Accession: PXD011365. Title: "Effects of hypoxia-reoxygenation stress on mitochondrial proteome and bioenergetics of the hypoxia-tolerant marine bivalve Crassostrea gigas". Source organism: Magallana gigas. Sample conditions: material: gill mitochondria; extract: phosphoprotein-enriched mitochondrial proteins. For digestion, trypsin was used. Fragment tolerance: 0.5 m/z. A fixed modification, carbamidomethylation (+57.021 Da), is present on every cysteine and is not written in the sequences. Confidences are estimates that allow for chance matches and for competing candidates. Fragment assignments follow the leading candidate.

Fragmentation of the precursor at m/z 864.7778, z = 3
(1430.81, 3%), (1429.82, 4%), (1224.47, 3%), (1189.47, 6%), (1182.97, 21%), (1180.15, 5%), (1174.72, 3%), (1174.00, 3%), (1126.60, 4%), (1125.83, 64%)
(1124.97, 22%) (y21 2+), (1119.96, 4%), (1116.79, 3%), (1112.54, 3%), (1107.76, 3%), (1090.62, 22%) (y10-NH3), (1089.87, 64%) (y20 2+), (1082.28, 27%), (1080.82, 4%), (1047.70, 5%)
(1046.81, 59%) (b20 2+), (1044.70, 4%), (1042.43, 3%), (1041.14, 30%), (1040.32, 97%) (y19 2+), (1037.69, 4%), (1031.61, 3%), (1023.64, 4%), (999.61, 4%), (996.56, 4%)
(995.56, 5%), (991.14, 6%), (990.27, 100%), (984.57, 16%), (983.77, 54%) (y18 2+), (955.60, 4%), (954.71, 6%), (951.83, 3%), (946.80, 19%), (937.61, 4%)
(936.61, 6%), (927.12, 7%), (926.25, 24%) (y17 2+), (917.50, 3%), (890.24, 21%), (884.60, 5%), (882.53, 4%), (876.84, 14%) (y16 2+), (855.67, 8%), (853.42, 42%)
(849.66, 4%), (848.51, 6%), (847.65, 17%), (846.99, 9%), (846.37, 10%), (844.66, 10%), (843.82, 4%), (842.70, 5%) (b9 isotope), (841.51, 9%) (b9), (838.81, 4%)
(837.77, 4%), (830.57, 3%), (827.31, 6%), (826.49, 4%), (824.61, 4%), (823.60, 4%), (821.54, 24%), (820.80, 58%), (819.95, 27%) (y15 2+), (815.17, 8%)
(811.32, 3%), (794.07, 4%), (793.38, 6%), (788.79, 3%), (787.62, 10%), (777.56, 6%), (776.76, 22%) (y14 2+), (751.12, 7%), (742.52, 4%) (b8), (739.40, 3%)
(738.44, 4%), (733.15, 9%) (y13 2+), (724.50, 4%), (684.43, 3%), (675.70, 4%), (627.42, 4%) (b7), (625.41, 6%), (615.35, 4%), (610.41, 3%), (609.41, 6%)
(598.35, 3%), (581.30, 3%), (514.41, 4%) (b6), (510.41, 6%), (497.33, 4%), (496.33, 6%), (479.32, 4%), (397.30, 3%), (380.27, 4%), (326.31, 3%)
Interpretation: GGTQAVLDVLSSDNQSFEDKIGALK
Reliability: 99%
Modified residues: none
Calculated monoisotopic mass: 2591.3079 Da
Matched intensity: 36%
From protein: Uncharacterized protein (A0A8W8LLD9)
Position in protein: 141-165
Order not shown by the fragments: G1-Q4, D13-K20, I21-K25